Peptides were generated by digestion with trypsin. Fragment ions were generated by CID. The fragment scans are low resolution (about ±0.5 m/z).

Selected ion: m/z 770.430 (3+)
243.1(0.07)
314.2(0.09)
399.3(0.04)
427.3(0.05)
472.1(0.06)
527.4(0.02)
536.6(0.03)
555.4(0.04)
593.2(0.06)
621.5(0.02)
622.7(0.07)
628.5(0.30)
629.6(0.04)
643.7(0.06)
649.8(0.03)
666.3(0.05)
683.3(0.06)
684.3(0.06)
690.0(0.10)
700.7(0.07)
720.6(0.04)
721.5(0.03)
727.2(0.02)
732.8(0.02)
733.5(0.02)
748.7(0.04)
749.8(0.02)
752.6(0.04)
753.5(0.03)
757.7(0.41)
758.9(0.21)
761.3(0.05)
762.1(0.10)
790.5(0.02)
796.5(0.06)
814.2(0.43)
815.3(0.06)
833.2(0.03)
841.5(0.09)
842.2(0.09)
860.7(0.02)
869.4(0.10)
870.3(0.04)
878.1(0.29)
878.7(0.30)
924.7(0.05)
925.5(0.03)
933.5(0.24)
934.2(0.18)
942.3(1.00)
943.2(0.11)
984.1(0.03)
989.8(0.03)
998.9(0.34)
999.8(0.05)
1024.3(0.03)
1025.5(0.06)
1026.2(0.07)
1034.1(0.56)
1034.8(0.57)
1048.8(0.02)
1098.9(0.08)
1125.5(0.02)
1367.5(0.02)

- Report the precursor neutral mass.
  Subtract 1.00728 from the m/z and multiply the result by 3: 2308.268 Da.

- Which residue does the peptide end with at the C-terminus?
  Lysine [K].

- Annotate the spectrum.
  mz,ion
314.2,b3
427.3,b4
536.6,y10(2+)
555.4,b5
628.5,y6 or y17(3+)
643.7,y12(2+)
683.3,b6
690.0,y19(3+)
700.7,y13(2+)
757.7,y14(2+)
814.2,y15(2+) or y8
841.5,b15(2+)
869.4,y16-NH3(2+) or y16-H2O(2+)
878.1,y16(2+)
933.5,y17-NH3(2+) or y17-H2O(2+)
942.3,y17(2+) or y9
998.9,y18(2+)
1034.1,y19(2+)
1098.9,y20(2+)
1125.5,b10

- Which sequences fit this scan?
  IEAIQQINNTIEKGEPGLTLK
Estimated confidence: 99%

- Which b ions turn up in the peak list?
  b3, b4, b5, b6, b10 and b15.

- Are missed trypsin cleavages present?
  1 in total, after K13.